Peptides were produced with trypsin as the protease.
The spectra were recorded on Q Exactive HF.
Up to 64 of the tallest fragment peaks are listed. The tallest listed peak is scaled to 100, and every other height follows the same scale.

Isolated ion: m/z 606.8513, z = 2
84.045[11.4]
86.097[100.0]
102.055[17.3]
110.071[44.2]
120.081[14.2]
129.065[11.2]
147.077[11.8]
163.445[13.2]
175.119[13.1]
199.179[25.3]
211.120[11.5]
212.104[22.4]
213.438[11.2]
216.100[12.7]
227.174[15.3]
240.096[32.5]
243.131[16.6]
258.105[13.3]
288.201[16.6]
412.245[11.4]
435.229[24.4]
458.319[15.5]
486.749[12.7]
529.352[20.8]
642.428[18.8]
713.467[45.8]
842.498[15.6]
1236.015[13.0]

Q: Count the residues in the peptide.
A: 11 amino acid residues.

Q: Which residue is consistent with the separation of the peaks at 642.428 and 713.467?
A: Difference 71.039, in line with alanine (A) (residue mass 71.037).

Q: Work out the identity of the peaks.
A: y1 +R at 175.119, y2 +L at 288.201, y5 +AAV at 529.352, y6 +L at 642.428, y7 +A at 713.467, y8 +E at 842.498, b2 +EQ at 258.105, b2-H2O at 240.096, a1 at 102.055, internal LE at 243.131, imm E-H2O at 84.045, imm L/I at 86.097

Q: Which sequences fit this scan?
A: EQLEALAAVLR (99%)

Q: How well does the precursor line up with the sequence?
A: The expected m/z is 606.8510, making the error +0.5 ppm.

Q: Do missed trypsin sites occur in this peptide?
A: No.